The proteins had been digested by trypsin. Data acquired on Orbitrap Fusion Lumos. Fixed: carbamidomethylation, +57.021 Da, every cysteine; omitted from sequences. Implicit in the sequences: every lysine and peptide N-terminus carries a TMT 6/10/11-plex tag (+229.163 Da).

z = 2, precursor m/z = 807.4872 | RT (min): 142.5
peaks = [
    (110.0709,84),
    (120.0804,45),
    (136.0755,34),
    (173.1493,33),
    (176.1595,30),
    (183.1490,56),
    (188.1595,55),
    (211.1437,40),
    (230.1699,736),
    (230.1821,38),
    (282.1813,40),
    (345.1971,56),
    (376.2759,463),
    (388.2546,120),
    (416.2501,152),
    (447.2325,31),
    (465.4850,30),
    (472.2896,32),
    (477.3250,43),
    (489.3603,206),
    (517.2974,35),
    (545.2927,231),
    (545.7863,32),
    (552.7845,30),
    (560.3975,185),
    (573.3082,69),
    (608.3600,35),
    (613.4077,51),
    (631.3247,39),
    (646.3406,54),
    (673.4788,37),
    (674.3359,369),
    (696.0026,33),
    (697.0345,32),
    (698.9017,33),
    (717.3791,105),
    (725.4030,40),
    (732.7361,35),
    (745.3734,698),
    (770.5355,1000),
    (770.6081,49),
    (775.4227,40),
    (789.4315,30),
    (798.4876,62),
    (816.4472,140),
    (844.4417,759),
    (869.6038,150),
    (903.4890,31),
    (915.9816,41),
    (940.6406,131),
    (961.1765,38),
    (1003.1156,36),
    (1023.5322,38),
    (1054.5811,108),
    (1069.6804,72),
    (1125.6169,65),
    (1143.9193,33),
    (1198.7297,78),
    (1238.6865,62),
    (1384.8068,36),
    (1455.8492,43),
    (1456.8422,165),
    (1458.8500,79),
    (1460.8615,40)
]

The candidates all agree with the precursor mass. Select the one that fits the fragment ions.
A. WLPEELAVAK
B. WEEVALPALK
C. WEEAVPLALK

It's C: WEEAVPLALK. b and y ions matched in the spectrum: 4 for A, 14 for B and 16 for C.

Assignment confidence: 0.99
Peak identities: y1 (376.2759), y2 (489.3603), y3 (560.3975), y4 (673.4788), y5 (770.5355), y6 (869.6038), y7 (940.6406), y8 (1069.6804), y9 (1198.7297), b1 (416.2501), b2 (545.2927), b3 (674.3359), b4 (745.3734), b5 (844.4417), b7 (1054.5811), b8 (1125.6169), a1 (388.2546), a2 (517.2974), a3 (646.3406), a4 (717.3791), a5 (816.4472), precursor-H2O^2+ (798.4876), int PL-CO (183.1490), int PL (211.1437), int PLA (282.1813), tag ion (230.1699)